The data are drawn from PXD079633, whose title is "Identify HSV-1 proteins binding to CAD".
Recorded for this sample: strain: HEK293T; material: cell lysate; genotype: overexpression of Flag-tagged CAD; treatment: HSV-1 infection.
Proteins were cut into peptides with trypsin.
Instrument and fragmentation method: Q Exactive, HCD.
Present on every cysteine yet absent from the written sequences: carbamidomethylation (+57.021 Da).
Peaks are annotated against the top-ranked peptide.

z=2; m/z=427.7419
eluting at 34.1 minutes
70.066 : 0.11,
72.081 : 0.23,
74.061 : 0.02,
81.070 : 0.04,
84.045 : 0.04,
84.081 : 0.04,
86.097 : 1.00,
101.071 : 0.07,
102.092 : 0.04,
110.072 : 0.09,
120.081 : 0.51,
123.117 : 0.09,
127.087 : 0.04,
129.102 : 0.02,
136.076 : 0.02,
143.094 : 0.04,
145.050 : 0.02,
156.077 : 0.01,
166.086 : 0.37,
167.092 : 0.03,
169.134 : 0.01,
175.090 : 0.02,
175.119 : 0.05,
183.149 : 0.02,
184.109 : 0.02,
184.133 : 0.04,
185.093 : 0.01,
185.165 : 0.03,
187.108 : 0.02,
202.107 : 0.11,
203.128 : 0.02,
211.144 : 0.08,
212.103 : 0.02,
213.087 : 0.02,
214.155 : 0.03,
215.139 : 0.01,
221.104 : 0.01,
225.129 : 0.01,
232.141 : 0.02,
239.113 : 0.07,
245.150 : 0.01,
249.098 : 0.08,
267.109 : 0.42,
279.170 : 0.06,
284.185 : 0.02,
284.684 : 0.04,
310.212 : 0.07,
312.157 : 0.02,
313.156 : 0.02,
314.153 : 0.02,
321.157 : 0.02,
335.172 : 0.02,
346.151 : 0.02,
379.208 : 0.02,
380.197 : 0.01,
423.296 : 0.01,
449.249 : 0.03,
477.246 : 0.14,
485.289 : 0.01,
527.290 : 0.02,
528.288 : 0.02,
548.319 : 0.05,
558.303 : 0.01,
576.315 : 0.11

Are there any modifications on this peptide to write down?
No reportable modification.

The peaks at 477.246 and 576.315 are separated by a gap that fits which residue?
The observed gap, 99.069, agrees with the residue mass of valine (V), 99.068.

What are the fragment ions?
[(166.09, "y1 +F"), (279.17, "y2 +L"), (267.11, "b2 +HE"), (477.25, "b4 +PL"), (576.32, "b5 +V"), (249.10, "b2-H2O"), (346.15, "b3-H2O"), (558.30, "b5-H2O"), (239.11, "a2"), (449.25, "a4"), (548.32, "a5"), (183.15, "int(PL-CO)"), (211.14, "int(PL)"), (310.21, "int(PLV)"), (423.30, "int(PLVL)"), (70.07, "immonium P"), (72.08, "immonium V"), (84.05, "immonium E-H2O"), (86.10, "immonium L/I"), (110.07, "immonium H"), (120.08, "immonium F"), (167.09, "y1 M+1")]

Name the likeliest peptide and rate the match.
{"HEPLVLF": "strong, 85%"}